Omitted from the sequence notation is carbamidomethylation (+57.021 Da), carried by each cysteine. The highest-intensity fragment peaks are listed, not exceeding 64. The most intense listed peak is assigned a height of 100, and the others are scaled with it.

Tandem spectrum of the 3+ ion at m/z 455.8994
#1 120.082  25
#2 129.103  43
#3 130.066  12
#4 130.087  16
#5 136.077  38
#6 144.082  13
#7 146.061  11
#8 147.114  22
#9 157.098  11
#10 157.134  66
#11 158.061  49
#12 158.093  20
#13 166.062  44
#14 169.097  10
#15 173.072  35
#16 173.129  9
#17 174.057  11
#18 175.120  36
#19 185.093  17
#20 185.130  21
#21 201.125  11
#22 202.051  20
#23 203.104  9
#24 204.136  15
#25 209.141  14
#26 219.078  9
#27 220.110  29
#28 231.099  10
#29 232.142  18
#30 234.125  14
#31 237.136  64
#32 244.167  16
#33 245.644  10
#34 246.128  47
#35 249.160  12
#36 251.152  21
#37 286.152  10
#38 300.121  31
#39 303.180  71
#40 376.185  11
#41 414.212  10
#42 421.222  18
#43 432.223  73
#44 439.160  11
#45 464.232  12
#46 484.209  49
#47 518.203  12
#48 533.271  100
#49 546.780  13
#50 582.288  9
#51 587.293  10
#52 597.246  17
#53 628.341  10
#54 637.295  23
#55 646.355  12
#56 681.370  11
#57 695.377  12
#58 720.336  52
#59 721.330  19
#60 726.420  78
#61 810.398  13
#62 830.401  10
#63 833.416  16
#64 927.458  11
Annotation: y1 = 175.120, y2 = 232.142, y3 = 303.180, y4 = 432.223, y5 = 533.271, y6 = 646.355, b2 = 237.136, b4 = 421.222, b7 = 720.336, b8 = 833.416, y1-NH3 = 158.093, y3-NH3 = 286.152, y4-H2O = 414.212, y6-H2O = 628.341, y8-H2O = 830.401, y9-H2O = 927.458, y9-H2O++ = 464.232, b6-H2O = 587.293, a2 = 209.141, internal PSD = 300.121, internal PSPSD = 484.209
Peptide candidates:
- VHPSPSDLTEAGR (99%)
Molecular formula: C57H92N18O21; Precursor mass error: +5.8 ppm; Intensity explained: 42%; Bonds covered: 8 of 12; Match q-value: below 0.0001; Residues the ladder does not order: V1-H2, P3-S4, P5-D7

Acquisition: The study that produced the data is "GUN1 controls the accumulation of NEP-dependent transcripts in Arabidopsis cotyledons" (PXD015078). In terms of species, the sample is from Arabidopsis thaliana. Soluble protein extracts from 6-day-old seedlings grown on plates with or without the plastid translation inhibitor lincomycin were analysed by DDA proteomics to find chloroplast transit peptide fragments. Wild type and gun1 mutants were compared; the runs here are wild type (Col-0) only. The proteins had been digested by trypsin. Measured on Q Exactive.